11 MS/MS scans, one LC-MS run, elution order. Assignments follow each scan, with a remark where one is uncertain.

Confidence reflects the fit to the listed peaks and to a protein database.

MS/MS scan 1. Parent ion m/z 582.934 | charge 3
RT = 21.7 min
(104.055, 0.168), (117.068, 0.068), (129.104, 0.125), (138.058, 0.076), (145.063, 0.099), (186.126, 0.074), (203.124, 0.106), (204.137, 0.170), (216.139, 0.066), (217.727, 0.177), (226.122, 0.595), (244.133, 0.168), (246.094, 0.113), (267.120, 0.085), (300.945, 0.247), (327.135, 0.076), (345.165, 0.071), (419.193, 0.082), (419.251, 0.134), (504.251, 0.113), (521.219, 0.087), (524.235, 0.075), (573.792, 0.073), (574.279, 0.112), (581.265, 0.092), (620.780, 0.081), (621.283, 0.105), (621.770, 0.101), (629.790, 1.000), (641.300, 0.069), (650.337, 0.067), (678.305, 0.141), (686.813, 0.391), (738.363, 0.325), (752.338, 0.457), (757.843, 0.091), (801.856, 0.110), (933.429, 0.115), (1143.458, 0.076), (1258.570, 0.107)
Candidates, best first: {"GSVMNPNDH[Carbamidomethyl]PHGGGEGK": "medium, 65%", "GSVMNPND[Carbamidomethyl]HPHGGGEGK": "very low, 10%"}
These differ only in where the modification sits.
Observed mass: 1745.780 Da
What each peak is (best match):
(104.055, 0.168) = immonium M, (117.068, 0.068) = a2, (129.104, 0.125) = y1-H2O, (138.058, 0.076) = ?, (145.063, 0.099) = b2, (186.126, 0.074) = y2-H2O, (203.124, 0.106) = ?, (204.137, 0.170) = y2, (216.139, 0.066) = a3, (217.727, 0.177) = ?, (226.122, 0.595) = b3-H2O, (244.133, 0.168) = b3, (246.094, 0.113) = internal-MN, (267.120, 0.085) = ?, (300.945, 0.247) = ?, (327.135, 0.076) = internal-PND, (345.165, 0.071) = internal-VMN, (419.193, 0.082) = ?, (419.251, 0.134) = ?, (504.251, 0.113) = y6, (521.219, 0.087) = internal-PNDH[Carbamidomethyl], (524.235, 0.075) = y10^2+, (573.792, 0.073) = ?, (574.279, 0.112) = ?, (581.265, 0.092) = y11^2+, (620.780, 0.081) = y12-H2O^2+, (621.283, 0.105) = y12-NH3^2+, (621.770, 0.101) = ?, (629.790, 1.000) = y12^2+, (641.300, 0.069) = y7, (650.337, 0.067) = ?, (678.305, 0.141) = y13-NH3^2+, (686.813, 0.391) = y13^2+, (738.363, 0.325) = y8, (752.338, 0.457) = y14^2+, (757.843, 0.091) = ?, (801.856, 0.110) = ?, (933.429, 0.115) = ?, (1143.458, 0.076) = ?, (1258.570, 0.107) = y12

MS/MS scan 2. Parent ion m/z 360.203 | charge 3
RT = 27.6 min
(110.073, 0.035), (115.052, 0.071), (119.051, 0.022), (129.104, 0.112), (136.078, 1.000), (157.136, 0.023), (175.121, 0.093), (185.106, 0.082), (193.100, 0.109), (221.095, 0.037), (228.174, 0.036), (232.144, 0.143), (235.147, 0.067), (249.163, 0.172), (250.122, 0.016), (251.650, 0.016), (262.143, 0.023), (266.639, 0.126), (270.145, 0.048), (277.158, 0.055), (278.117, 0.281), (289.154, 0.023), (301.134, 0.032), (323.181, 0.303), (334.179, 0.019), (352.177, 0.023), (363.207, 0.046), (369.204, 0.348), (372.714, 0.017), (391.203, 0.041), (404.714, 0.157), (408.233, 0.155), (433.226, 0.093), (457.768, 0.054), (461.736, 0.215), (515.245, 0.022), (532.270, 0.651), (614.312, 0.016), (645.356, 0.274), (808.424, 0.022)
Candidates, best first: {"YVALEGNRR isolated at M+1": "fairly high, 85%"}
Backbone bonds with an ion: 5 of 8; Observed mass: 1077.587 Da (M+1 peak); Order not shown by the fragments: L4-E5, G6-R8
What each peak is:
(110.073, 0.035) = ?, (115.052, 0.071) = ?, (119.051, 0.022) = ?, (129.104, 0.112) = ?, (136.078, 1.000) = immonium Y, (157.136, 0.023) = ?, (175.121, 0.093) = y1, (185.106, 0.082) = ?, (193.100, 0.109) = ?, (221.095, 0.037) = ?, (228.174, 0.036) = ?, (232.144, 0.143) = ?, (235.147, 0.067) = a2, (249.163, 0.172) = ?, (250.122, 0.016) = ?, (251.650, 0.016) = y4^2+, (262.143, 0.023) = ?, (266.639, 0.126) = ?, (270.145, 0.048) = ?, (277.158, 0.055) = ?, (278.117, 0.281) = ?, (289.154, 0.023) = ?, (301.134, 0.032) = ?, (323.181, 0.303) = ?, (334.179, 0.019) = b3, (352.177, 0.023) = ?, (363.207, 0.046) = ?, (369.204, 0.348) = ?, (372.714, 0.017) = y6^2+, (391.203, 0.041) = ?, (404.714, 0.157) = ?, (408.233, 0.155) = y7^2+, (433.226, 0.093) = ?, (457.768, 0.054) = y8^2+, (461.736, 0.215) = ?, (515.245, 0.022) = ?, (532.270, 0.651) = ?, (614.312, 0.016) = y5-NH3, (645.356, 0.274) = ?, (808.424, 0.022) = ?

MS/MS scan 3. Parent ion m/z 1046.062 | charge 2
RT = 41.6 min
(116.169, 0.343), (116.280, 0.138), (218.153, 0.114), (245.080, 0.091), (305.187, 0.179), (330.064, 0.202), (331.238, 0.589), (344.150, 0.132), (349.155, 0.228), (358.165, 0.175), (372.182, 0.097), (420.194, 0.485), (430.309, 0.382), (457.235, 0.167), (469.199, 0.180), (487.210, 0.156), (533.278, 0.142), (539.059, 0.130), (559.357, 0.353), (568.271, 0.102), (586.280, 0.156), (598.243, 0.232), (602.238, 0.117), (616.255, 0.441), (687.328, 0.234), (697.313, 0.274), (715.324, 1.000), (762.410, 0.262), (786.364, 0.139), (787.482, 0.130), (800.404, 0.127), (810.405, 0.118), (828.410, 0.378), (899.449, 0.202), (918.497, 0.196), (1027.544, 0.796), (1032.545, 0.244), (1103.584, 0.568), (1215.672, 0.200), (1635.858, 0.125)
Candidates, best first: no peptide assigned
Observed mass: 2090.109 Da

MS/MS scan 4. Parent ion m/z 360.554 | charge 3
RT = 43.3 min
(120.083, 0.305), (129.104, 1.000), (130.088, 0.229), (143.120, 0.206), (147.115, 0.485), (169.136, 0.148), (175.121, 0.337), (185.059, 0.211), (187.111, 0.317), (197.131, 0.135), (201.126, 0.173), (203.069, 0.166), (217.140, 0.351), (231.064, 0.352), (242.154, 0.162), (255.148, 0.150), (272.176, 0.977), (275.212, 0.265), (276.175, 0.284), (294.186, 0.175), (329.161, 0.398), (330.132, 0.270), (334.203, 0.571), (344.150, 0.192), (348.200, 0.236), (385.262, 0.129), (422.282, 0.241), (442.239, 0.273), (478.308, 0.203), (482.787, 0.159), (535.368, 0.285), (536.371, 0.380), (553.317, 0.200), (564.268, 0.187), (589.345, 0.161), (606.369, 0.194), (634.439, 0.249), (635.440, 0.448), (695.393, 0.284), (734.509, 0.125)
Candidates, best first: {"GRDLLT[Dehydrated]GLPR": "fairly high, 85%"}
Backbone bonds with an ion: 4 of 9; Observed mass: 1078.640 Da; Order not shown by the fragments: G1-D3, L4-G7
What each peak is:
(120.083, 0.305) = ?, (129.104, 1.000) = ?, (130.088, 0.229) = ?, (143.120, 0.206) = ?, (147.115, 0.485) = ?, (169.136, 0.148) = ?, (175.121, 0.337) = y1, (185.059, 0.211) = ?, (187.111, 0.317) = ?, (197.131, 0.135) = ?, (201.126, 0.173) = ?, (203.069, 0.166) = ?, (217.140, 0.351) = ?, (231.064, 0.352) = ?, (242.154, 0.162) = ?, (255.148, 0.150) = y2-NH3, (272.176, 0.977) = y2, (275.212, 0.265) = ?, (276.175, 0.284) = ?, (294.186, 0.175) = ?, (329.161, 0.398) = b3, (330.132, 0.270) = ?, (334.203, 0.571) = ?, (344.150, 0.192) = ?, (348.200, 0.236) = b7^2+, (385.262, 0.129) = y3, (422.282, 0.241) = ?, (442.239, 0.273) = ?, (478.308, 0.203) = ?, (482.787, 0.159) = ?, (535.368, 0.285) = ?, (536.371, 0.380) = ?, (553.317, 0.200) = ?, (564.268, 0.187) = ?, (589.345, 0.161) = ?, (606.369, 0.194) = ?, (634.439, 0.249) = ?, (635.440, 0.448) = ?, (695.393, 0.284) = b7, (734.509, 0.125) = ?

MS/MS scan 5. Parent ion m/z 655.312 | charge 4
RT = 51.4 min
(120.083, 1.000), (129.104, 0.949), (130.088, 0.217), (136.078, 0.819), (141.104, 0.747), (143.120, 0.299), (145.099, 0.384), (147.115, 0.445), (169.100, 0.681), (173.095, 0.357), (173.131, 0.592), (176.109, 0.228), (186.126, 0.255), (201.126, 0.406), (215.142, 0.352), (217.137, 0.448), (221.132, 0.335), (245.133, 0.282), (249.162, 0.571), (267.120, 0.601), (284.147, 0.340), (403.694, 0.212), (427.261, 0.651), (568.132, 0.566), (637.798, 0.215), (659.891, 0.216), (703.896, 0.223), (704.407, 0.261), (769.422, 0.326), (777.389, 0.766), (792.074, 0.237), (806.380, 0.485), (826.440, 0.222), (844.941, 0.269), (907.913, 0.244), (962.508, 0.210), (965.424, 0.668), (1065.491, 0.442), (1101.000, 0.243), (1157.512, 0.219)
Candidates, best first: {"APFTASIDADDVEKGMYPHYMMK isolated at M+1": "fairly high, 90%"}
Backbone bonds with an ion: 8 of 22; Observed mass: 2617.219 Da (M+1 peak); Order not shown by the fragments: A1-P2, F3-T4, S6-I7, A9-K14, G15-Y17, P18-M22
What each peak is:
(120.083, 1.000) = immonium F, (129.104, 0.949) = y1-H2O, (130.088, 0.217) = y1-NH3, (136.078, 0.819) = immonium Y, (141.104, 0.747) = a2, (143.120, 0.299) = ?, (145.099, 0.384) = ?, (147.115, 0.445) = y1, (169.100, 0.681) = b2, (173.095, 0.357) = ?, (173.131, 0.592) = ?, (176.109, 0.228) = ?, (186.126, 0.255) = ?, (201.126, 0.406) = ?, (215.142, 0.352) = ?, (217.137, 0.448) = ?, (221.132, 0.335) = ?, (245.133, 0.282) = ?, (249.162, 0.571) = ?, (267.120, 0.601) = ?, (284.147, 0.340) = ?, (403.694, 0.212) = y6^2+, (427.261, 0.651) = ?, (568.132, 0.566) = ?, (637.798, 0.215) = ?, (659.891, 0.216) = ?, (703.896, 0.223) = ?, (704.407, 0.261) = ?, (769.422, 0.326) = ?, (777.389, 0.766) = ?, (792.074, 0.237) = ?, (806.380, 0.485) = y6, (826.440, 0.222) = ?, (844.941, 0.269) = ?, (907.913, 0.244) = y15^2+, (962.508, 0.210) = ?, (965.424, 0.668) = y16^2+, (1065.491, 0.442) = y18^2+, (1101.000, 0.243) = y19^2+, (1157.512, 0.219) = y9

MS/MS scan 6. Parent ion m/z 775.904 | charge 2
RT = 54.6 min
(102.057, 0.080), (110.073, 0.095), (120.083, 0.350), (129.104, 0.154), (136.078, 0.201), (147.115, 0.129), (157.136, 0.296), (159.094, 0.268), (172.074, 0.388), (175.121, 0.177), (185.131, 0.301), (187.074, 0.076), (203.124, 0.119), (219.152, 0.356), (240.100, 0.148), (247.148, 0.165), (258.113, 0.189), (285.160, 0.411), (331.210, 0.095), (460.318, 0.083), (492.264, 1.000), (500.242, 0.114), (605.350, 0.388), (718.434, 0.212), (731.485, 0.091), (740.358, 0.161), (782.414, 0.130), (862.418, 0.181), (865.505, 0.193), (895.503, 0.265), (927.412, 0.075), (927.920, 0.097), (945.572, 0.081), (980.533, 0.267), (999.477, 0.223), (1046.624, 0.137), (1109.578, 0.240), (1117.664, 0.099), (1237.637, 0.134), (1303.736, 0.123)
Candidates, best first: {"ALEQEDFILPGYR": "high, 99%"}
Backbone bonds with an ion: 9 of 12; Observed mass: 1549.793 Da; Order not shown by the fragments: A1-L2, P10-Y12
What each peak is:
(102.057, 0.080) = immonium E, (110.073, 0.095) = ?, (120.083, 0.350) = immonium F, (129.104, 0.154) = ?, (136.078, 0.201) = immonium Y, (147.115, 0.129) = ?, (157.136, 0.296) = a2, (159.094, 0.268) = ?, (172.074, 0.388) = ?, (175.121, 0.177) = y1, (185.131, 0.301) = b2, (187.074, 0.076) = ?, (203.124, 0.119) = ?, (219.152, 0.356) = ?, (240.100, 0.148) = internal-EQ-H2O, (247.148, 0.165) = ?, (258.113, 0.189) = internal-EQ, (285.160, 0.411) = ?, (331.210, 0.095) = ?, (460.318, 0.083) = ?, (492.264, 1.000) = y4, (500.242, 0.114) = internal-LEQE, (605.350, 0.388) = y5, (718.434, 0.212) = y6, (731.485, 0.091) = ?, (740.358, 0.161) = ?, (782.414, 0.130) = ?, (862.418, 0.181) = ?, (865.505, 0.193) = y7, (895.503, 0.265) = ?, (927.412, 0.075) = ?, (927.920, 0.097) = ?, (945.572, 0.081) = ?, (980.533, 0.267) = y8, (999.477, 0.223) = ?, (1046.624, 0.137) = ?, (1109.578, 0.240) = y9, (1117.664, 0.099) = ?, (1237.637, 0.134) = y10, (1303.736, 0.123) = ?

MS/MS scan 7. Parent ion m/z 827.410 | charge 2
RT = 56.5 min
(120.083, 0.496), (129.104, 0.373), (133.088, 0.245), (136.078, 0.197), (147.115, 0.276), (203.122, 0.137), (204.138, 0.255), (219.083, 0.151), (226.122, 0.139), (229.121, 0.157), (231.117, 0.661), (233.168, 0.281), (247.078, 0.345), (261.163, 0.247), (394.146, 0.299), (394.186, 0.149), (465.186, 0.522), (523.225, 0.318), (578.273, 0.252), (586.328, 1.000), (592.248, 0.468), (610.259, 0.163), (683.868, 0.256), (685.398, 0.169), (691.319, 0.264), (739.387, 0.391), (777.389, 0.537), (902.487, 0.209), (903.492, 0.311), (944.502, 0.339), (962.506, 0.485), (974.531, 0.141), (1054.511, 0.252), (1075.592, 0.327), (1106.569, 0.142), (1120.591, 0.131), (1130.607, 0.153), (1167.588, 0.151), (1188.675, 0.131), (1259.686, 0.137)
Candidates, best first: {"[Carbamyl]-EDLREAFQFAAEGK": "very low, 25%"}
Observed mass: 1652.805 Da
What each peak is:
(120.083, 0.496) = immonium F, (129.104, 0.373) = ?, (133.088, 0.245) = ?, (136.078, 0.197) = ?, (147.115, 0.276) = y1, (203.122, 0.137) = ?, (204.138, 0.255) = y2, (219.083, 0.151) = ?, (226.122, 0.139) = ?, (229.121, 0.157) = ?, (231.117, 0.661) = ?, (233.168, 0.281) = ?, (247.078, 0.345) = ?, (261.163, 0.247) = ?, (394.146, 0.299) = ?, (394.186, 0.149) = ?, (465.186, 0.522) = ?, (523.225, 0.318) = ?, (578.273, 0.252) = ?, (586.328, 1.000) = ?, (592.248, 0.468) = ?, (610.259, 0.163) = ?, (683.868, 0.256) = y12^2+, (685.398, 0.169) = ?, (691.319, 0.264) = ?, (739.387, 0.391) = ?, (777.389, 0.537) = ?, (902.487, 0.209) = ?, (903.492, 0.311) = ?, (944.502, 0.339) = ?, (962.506, 0.485) = ?, (974.531, 0.141) = ?, (1054.511, 0.252) = ?, (1075.592, 0.327) = ?, (1106.569, 0.142) = ?, (1120.591, 0.131) = ?, (1130.607, 0.153) = ?, (1167.588, 0.151) = ?, (1188.675, 0.131) = ?, (1259.686, 0.137) = ?

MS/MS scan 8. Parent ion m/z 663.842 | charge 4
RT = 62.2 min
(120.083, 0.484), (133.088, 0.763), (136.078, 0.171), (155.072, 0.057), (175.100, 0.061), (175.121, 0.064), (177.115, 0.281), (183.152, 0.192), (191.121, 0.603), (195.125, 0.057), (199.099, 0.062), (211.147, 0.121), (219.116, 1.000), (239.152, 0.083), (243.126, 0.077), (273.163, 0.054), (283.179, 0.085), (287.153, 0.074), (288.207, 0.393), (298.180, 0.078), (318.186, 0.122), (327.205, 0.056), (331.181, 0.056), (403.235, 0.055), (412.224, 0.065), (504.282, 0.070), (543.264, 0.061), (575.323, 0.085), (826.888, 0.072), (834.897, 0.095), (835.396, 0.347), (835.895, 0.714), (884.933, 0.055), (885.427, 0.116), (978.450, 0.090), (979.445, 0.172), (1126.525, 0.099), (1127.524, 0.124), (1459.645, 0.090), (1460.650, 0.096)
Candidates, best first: no confident match
Observed mass: 2651.339 Da

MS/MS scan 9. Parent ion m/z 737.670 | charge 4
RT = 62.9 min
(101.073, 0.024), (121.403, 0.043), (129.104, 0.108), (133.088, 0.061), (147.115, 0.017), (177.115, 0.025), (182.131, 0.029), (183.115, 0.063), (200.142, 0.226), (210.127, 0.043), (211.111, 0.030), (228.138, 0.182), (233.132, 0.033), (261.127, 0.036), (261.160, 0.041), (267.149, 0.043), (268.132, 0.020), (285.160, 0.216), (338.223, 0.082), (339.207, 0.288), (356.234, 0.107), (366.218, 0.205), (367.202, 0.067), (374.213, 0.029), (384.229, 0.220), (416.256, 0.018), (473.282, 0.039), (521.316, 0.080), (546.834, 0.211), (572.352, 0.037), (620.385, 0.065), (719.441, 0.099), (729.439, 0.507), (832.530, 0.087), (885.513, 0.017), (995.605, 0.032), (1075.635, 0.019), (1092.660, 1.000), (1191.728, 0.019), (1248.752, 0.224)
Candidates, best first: unidentified
Observed mass: 2946.651 Da

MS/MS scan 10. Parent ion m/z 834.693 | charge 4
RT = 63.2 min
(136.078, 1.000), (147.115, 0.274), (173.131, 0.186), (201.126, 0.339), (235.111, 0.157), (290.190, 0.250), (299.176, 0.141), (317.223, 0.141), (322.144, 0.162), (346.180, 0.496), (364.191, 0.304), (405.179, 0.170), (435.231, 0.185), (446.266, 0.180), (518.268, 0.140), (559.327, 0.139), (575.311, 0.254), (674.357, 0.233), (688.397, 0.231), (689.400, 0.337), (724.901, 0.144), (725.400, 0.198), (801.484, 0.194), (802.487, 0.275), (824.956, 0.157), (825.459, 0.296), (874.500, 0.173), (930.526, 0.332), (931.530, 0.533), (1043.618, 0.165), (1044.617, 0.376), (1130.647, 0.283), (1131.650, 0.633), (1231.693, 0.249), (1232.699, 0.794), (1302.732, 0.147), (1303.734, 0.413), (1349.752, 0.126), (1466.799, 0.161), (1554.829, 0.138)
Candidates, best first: {"EVAVITGGNGGGRPDMAQAGGKDASQIPAALEAVK": "very low, 35%"}
Observed mass: 3334.743 Da
What each peak is:
(136.078, 1.000) = ?, (147.115, 0.274) = y1, (173.131, 0.186) = ?, (201.126, 0.339) = a2, (235.111, 0.157) = ?, (290.190, 0.250) = ?, (299.176, 0.141) = ?, (317.223, 0.141) = y3, (322.144, 0.162) = ?, (346.180, 0.496) = ?, (364.191, 0.304) = ?, (405.179, 0.170) = ?, (435.231, 0.185) = ?, (446.266, 0.180) = y4, (518.268, 0.140) = ?, (559.327, 0.139) = ?, (575.311, 0.254) = ?, (674.357, 0.233) = ?, (688.397, 0.231) = ?, (689.400, 0.337) = ?, (724.901, 0.144) = ?, (725.400, 0.198) = ?, (801.484, 0.194) = ?, (802.487, 0.275) = ?, (824.956, 0.157) = ?, (825.459, 0.296) = ?, (874.500, 0.173) = ?, (930.526, 0.332) = ?, (931.530, 0.533) = ?, (1043.618, 0.165) = ?, (1044.617, 0.376) = ?, (1130.647, 0.283) = ?, (1131.650, 0.633) = ?, (1231.693, 0.249) = ?, (1232.699, 0.794) = ?, (1302.732, 0.147) = ?, (1303.734, 0.413) = ?, (1349.752, 0.126) = ?, (1466.799, 0.161) = ?, (1554.829, 0.138) = y16

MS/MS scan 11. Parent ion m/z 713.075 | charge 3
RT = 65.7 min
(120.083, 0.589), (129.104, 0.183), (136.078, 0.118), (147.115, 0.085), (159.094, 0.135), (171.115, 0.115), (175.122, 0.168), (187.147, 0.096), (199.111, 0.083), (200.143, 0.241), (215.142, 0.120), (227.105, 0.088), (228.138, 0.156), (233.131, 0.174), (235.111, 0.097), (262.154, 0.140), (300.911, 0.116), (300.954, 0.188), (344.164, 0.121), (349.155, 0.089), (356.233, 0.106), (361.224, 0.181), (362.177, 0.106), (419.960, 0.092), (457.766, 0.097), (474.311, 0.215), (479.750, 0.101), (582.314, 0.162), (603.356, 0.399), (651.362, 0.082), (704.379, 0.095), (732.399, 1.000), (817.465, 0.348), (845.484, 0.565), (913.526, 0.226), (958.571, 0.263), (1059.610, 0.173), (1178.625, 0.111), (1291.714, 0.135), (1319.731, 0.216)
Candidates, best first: {"FSNINKIPYTLIEELVSR isolated at M+1": "high, 99%"}
Backbone bonds with an ion: 14 of 17; Observed mass: 2136.203 Da (M+1 peak); Order not shown by the fragments: F1-S2, I4-K6
What each peak is:
(120.083, 0.589) = immonium F, (129.104, 0.183) = ?, (136.078, 0.118) = immonium Y, (147.115, 0.085) = ?, (159.094, 0.135) = ?, (171.115, 0.115) = ?, (175.122, 0.168) = y1, (187.147, 0.096) = internal-TL-CO, (199.111, 0.083) = ?, (200.143, 0.241) = internal-NI-CO, (215.142, 0.120) = internal-TL, (227.105, 0.088) = ?, (228.138, 0.156) = internal-NI, (233.131, 0.174) = ?, (235.111, 0.097) = b2, (262.154, 0.140) = y2, (300.911, 0.116) = ?, (300.954, 0.188) = ?, (344.164, 0.121) = internal-PYT-H2O, (349.155, 0.089) = b3, (356.233, 0.106) = internal-INK, (361.224, 0.181) = y3, (362.177, 0.106) = internal-PYT, (419.960, 0.092) = ?, (457.766, 0.097) = b8^2+, (474.311, 0.215) = y4, (479.750, 0.101) = ?, (582.314, 0.162) = ?, (603.356, 0.399) = y5, (651.362, 0.082) = y11-H2O^2+, (704.379, 0.095) = b6, (732.399, 1.000) = y6, (817.465, 0.348) = b7, (845.484, 0.565) = y7, (913.526, 0.226) = ?, (958.571, 0.263) = y8, (1059.610, 0.173) = y9, (1178.625, 0.111) = b10, (1291.714, 0.135) = b11, (1319.731, 0.216) = y11

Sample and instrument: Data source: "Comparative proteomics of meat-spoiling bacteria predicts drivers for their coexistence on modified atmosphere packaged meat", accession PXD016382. Sample conditions: material: bacterial cells; medium: meat simulation medium; time: exponential growth phase. Digested with trypsin. Spectra were acquired by HCD fragmentation; the instrument was Q Exactive HF-X.